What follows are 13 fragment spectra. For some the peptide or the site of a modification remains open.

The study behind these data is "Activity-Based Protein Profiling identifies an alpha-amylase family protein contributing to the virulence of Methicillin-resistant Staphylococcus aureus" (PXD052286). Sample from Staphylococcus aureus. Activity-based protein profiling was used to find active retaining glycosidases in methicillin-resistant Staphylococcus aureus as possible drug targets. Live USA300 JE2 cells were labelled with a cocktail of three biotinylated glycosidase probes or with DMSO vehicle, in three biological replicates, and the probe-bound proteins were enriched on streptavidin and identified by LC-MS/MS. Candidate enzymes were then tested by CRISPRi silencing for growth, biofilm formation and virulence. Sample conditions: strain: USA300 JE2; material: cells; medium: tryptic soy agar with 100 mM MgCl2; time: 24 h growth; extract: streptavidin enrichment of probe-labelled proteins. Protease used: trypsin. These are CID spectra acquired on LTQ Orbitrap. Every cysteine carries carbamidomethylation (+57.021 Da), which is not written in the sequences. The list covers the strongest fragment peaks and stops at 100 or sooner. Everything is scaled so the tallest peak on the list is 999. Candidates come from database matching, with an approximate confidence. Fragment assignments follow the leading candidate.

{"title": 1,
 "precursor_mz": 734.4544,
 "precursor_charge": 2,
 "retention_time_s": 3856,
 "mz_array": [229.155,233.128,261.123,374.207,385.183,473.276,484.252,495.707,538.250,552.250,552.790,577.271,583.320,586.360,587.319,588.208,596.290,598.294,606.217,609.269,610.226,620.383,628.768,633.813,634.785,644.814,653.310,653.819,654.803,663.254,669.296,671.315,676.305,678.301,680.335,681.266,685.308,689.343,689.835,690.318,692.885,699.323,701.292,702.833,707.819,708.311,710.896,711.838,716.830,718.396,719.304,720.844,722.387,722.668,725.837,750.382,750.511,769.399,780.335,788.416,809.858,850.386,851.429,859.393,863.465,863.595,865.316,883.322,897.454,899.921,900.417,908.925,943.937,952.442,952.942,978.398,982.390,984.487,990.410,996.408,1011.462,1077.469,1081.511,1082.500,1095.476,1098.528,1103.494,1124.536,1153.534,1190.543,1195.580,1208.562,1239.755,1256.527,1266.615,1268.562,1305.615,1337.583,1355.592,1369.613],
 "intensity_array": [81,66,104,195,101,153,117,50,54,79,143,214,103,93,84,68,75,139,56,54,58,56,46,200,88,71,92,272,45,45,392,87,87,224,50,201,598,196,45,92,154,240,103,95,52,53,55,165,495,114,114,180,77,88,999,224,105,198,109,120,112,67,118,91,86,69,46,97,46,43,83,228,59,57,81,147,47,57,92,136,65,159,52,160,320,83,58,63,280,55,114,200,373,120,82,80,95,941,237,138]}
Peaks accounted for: 229.155 = y2, 750.511 = y7, 863.595 = y8, 718.396 = b6, 1239.755 = b11
Proposed peptides:
1. FMINVLPIVLVPL, 0.35
2. other, 0.65

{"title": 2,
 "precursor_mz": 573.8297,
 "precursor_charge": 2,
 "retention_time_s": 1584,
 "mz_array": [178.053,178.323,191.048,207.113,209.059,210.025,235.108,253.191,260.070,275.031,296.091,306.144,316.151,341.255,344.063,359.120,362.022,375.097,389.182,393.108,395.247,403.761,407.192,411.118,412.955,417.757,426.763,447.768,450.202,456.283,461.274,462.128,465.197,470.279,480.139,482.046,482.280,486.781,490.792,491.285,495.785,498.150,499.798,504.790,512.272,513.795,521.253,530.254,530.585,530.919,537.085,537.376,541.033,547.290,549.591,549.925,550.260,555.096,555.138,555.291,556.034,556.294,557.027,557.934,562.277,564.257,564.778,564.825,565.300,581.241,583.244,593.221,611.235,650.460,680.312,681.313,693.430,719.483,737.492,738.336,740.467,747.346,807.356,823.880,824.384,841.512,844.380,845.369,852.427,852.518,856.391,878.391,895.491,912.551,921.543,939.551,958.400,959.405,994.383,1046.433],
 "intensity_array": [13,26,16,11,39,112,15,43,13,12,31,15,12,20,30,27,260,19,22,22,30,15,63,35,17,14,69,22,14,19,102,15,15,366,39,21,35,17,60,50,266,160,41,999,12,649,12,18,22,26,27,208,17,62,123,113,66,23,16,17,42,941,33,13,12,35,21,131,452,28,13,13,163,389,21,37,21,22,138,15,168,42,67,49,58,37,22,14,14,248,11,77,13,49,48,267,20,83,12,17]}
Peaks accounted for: -
Proposed peptides: no confident match

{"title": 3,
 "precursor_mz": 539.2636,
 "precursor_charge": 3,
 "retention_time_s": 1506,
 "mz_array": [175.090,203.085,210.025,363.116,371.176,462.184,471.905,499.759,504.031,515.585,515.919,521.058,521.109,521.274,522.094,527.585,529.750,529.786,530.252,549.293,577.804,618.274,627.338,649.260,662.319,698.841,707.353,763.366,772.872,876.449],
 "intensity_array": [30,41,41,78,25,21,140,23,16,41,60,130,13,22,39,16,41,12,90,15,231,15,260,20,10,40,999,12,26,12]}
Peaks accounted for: 499.759 = y8++, 549.293 = y9++, 577.804 = y10++, 627.338 = y11++, 707.353 = y12++, 471.905 = y12+++, 772.872 = y13++, 515.585 = y13+++, 203.085 = b2, 363.116 = b3, 462.184 = b4, 618.274 = b6, 698.841 = y12-NH3++, 175.090 = a2, 515.919 = y13+++ iso1
Proposed peptides:
1. AMCVGVINHDMIQK, 0.90
From protein: Phosphoribosylformylglycinamidine synthase subunit PurL (purL, P65900)

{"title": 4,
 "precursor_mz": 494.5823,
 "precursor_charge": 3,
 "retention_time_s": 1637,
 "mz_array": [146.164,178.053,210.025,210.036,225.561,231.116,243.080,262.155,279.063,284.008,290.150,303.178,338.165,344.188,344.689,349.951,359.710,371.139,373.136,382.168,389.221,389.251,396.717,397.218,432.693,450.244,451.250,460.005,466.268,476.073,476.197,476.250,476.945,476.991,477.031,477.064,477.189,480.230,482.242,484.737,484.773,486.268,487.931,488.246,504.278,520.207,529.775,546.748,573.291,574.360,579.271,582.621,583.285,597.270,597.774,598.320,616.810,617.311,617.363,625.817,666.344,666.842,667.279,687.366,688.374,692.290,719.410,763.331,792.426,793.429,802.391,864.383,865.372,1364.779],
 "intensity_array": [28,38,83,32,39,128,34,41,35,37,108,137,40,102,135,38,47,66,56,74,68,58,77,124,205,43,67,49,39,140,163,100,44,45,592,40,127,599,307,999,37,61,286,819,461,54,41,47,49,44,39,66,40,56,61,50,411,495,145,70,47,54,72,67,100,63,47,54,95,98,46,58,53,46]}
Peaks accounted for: 389.251 = y3, 504.278 = y4, 617.363 = y5, 359.710 = y6++, 625.817 = y12++, 231.116 = b2, 692.290 = b7, 763.331 = b8, 864.383 = b9, 486.268 = y4-H2O, 529.775 = y10-H2O++, 573.291 = y11-H2O++, 616.810 = y12-H2O++, 666.344 = y13-H2O++, 666.842 = y13-NH3++, 290.150 = a3, 488.246 = prec-H2O+++, 617.311 = y12-H2O++ iso1
Proposed peptides:
1. MVSSGTEATLDTLR at M+1, 0.90

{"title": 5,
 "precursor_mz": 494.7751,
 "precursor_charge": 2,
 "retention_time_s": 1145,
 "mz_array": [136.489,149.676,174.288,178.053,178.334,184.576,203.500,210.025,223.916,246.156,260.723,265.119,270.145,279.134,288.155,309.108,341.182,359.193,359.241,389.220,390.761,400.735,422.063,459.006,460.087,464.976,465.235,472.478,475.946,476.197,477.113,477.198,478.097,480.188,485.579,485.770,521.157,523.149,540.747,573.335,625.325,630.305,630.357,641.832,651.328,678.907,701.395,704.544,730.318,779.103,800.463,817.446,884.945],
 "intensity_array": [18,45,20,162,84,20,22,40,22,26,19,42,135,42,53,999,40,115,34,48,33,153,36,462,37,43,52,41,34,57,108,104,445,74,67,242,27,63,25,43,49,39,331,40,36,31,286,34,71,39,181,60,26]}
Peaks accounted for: 246.156 = y2, 359.241 = y3, 573.335 = y5, 630.357 = y6, 701.395 = y7, 800.463 = y8, 400.735 = y8++, 288.155 = b3, 359.193 = b4, 630.305 = b7, 270.145 = b3-H2O, 341.182 = b4-H2O, 485.770 = prec-H2O++
Proposed peptides:
1. STVAGDVIAR, 0.99
From protein: Methionine--tRNA ligase (metG, P67578)

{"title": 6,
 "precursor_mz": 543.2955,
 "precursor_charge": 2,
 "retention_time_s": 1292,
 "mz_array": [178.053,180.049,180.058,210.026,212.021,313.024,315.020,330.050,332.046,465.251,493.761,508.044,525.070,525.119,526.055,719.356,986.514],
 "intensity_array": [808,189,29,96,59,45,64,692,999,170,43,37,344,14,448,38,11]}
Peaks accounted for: 719.356 = y6, 465.251 = y8++, 986.514 = y9, 493.761 = y9++
Proposed peptides:
1. VGPINSEELK, 0.90

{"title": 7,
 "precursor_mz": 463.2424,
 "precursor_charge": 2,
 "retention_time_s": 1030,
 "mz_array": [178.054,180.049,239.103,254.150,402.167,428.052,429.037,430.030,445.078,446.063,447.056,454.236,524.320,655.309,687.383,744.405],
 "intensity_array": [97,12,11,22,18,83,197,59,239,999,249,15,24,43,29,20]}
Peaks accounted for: 744.405 = b6, 454.236 = prec-H2O++
Proposed peptides:
1. FVQQQLY, 0.40
2. other, 0.60

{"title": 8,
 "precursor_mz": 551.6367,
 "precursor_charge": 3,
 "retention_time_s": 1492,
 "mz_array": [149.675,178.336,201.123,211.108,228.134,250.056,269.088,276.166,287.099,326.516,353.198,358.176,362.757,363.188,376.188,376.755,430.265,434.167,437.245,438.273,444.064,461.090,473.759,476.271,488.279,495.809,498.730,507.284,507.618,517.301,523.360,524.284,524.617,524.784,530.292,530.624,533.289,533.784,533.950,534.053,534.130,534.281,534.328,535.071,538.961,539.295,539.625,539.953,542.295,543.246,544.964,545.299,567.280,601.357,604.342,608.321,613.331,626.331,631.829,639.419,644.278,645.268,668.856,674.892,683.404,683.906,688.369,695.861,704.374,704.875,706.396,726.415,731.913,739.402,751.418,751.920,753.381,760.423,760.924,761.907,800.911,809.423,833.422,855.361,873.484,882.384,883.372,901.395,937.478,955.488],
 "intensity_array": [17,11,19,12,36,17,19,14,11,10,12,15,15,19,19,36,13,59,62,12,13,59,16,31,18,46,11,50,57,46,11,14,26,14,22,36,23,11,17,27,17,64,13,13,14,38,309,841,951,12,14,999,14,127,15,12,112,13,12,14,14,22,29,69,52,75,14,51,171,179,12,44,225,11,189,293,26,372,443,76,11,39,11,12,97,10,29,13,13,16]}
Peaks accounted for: -
Proposed peptides: no peptide assigned

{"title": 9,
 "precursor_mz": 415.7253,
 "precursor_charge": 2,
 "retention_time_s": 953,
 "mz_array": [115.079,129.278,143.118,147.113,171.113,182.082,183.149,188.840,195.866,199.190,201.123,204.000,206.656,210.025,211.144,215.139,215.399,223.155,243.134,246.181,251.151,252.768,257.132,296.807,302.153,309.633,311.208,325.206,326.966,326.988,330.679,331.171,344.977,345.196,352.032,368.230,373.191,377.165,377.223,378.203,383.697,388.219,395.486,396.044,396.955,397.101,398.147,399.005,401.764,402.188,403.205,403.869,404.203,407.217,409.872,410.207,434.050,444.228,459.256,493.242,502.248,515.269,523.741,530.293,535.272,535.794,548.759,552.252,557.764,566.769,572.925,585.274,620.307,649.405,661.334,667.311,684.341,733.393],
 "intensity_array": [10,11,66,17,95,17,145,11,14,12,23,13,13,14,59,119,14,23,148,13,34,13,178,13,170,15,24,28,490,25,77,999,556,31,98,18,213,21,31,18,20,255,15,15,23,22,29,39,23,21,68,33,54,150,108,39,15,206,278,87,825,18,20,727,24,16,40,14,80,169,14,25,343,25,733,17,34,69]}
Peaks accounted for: 147.113 = y1, 246.181 = y2, 377.223 = y3, 620.307 = y5, 733.393 = y6, 211.144 = b2, 585.274 = b5, 684.341 = b6, 667.311 = b6-NH3, 183.149 = a2, 407.217 = prec-NH3++
Proposed peptides:
1. PINEMVK, 0.40
2. other, 0.60

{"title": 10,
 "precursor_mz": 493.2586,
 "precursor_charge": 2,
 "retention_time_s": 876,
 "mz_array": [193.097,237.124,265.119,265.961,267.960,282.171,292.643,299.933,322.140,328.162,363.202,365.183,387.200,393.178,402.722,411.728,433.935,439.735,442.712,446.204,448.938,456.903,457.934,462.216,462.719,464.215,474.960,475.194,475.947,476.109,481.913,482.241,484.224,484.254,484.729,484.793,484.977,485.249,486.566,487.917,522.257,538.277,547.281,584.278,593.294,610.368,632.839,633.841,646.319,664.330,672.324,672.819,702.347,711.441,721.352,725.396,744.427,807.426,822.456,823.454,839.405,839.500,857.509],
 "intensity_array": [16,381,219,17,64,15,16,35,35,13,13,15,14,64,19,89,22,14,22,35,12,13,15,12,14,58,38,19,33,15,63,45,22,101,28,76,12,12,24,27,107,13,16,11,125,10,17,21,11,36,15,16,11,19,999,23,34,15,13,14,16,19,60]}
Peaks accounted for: 610.368 = y5, 725.396 = y6, 363.202 = y6++, 822.456 = y7, 411.728 = y7++, 702.347 = b6, 839.405 = b7, 402.722 = y7-H2O++, 484.254 = prec-H2O++
Proposed peptides:
1. YPDNVIHK, 0.75
2. other, 0.25

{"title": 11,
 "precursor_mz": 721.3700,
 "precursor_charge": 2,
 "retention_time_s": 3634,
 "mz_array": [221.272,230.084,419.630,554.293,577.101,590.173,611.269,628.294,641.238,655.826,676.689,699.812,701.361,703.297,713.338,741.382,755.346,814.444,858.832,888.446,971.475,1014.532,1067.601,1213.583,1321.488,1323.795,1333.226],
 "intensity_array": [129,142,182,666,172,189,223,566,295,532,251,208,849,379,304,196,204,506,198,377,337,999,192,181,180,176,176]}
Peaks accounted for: 554.293 = y6, 701.361 = y7, 814.444 = y8, 628.294 = b6, 741.382 = b7, 888.446 = b8, 1213.583 = b12, 611.269 = b6-NH3
Proposed peptides:
1. DNVDLAIFGPGNPL, 0.90
From protein: Probable succinyl-diaminopimelate desuccinylase (dapE, Q931I4)

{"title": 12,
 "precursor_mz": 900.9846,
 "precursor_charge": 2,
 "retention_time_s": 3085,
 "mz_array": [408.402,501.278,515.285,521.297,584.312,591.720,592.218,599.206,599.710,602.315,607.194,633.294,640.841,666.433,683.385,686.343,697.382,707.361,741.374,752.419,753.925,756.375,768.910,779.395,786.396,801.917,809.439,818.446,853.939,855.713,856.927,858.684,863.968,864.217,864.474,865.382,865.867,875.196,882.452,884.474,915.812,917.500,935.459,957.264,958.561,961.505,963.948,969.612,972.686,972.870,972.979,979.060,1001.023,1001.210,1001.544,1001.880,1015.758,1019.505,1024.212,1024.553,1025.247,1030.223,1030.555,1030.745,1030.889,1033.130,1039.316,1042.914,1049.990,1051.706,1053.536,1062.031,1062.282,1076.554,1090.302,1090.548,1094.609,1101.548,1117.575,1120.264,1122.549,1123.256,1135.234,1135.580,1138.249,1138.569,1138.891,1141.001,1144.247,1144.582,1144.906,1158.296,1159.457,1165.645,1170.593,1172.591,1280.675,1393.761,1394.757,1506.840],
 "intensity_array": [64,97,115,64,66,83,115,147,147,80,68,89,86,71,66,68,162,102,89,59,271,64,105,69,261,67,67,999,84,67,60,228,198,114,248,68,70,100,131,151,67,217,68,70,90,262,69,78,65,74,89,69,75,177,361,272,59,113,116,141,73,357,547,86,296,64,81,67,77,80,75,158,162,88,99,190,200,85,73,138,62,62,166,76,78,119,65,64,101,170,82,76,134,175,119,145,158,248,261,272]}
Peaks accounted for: 521.297 = y4, 707.361 = y6, 917.500 = y8, 801.917 = y14++, 756.375 = b7, 884.474 = b8, 1094.609 = b10, 1165.645 = b11, 1280.675 = b12, 640.841 = b12++, 1393.761 = b13, 697.382 = b13++, 1506.840 = b14, 753.925 = b14++, 818.446 = b15++, 809.439 = b15-H2O++, 1394.757 = b13 iso1
Proposed peptides:
1. VVVVDDEKPIADILEF, 0.99

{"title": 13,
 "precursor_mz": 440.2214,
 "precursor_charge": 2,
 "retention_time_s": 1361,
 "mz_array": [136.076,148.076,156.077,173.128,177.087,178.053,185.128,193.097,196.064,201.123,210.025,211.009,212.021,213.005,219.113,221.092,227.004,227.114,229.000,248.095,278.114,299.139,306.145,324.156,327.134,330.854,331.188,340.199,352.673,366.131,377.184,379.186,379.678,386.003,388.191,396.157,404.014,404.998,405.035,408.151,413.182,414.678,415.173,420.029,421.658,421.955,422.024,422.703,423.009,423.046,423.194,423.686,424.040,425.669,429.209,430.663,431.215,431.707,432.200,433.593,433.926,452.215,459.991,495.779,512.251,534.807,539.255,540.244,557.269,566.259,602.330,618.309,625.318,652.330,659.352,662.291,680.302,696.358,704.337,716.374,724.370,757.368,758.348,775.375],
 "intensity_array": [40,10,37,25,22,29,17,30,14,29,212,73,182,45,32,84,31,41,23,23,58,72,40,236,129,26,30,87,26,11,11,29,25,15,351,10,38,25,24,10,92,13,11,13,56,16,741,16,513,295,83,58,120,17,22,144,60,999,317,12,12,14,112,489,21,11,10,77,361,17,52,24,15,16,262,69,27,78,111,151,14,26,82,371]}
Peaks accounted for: 156.077 = y1, 227.114 = y2, 340.199 = y3, 602.330 = y5, 659.352 = y6, 716.374 = y7, 221.092 = b2, 278.114 = b3, 540.244 = b5, 724.370 = b7, 193.097 = a2, 512.251 = a5, 431.215 = prec-H2O++, 431.707 = prec-NH3++, 377.184 = GGYV internal, 136.076 = immonium Y
Proposed peptides:
1. YGGYVLAH, 0.65
2. other, 0.35